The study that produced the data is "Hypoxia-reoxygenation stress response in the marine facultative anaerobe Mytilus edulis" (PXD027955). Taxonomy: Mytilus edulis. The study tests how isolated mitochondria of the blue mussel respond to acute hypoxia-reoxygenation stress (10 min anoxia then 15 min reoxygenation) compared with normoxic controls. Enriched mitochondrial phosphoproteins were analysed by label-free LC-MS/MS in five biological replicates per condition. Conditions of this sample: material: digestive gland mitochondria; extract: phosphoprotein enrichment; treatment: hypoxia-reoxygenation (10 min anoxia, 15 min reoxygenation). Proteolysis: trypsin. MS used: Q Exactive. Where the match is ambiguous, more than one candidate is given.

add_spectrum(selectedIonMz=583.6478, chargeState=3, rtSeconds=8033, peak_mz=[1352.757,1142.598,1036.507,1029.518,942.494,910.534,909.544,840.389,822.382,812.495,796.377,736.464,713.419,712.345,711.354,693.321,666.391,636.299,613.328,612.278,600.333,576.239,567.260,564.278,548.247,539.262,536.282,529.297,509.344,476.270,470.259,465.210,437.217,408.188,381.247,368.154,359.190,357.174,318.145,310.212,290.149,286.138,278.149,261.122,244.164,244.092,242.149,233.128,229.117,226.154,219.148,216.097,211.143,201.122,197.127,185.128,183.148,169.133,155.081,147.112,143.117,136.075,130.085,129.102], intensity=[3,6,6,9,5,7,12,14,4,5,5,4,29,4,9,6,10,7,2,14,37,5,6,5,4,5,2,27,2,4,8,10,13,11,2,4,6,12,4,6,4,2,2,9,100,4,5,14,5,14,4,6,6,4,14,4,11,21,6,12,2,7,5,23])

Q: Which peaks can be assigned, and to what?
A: 147.11: y1 +K; 244.16: y2 +P; 359.19: y3 +D; 529.30: y5 +GL; 600.33: y6 +A; 713.42: y7 +I; 812.50: y8 +V; 909.54: y9 +P; 465.21: b4; 612.28: b5 +F; 711.35: b6 +V; 840.39: b7 +E; 1036.51: b9 +PV; 129.10: y1-H2O; 130.09: y1-NH3; 226.15: y2-H2O; 822.38: b7-H2O; 437.22: a4; 155.08: int. GP; 169.13: int. PV-CO; 185.13: int. IA; 197.13: int. PV; 201.12: int. VE-CO; 229.12: int. VE; 233.13: int. PY-CO; 242.15: int. IAG; 261.12: int. PY; 286.14: int. GLD; 310.21: int. PVI; 318.15: int. GPY; 357.17: int. AGLD; 381.25: int. PVIA; 408.19: int. PYF; 636.30: int. PYFVE; 136.08: Imm-Y

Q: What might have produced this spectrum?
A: FGPYFVEPVIAGLDPK
Estimated confidence: high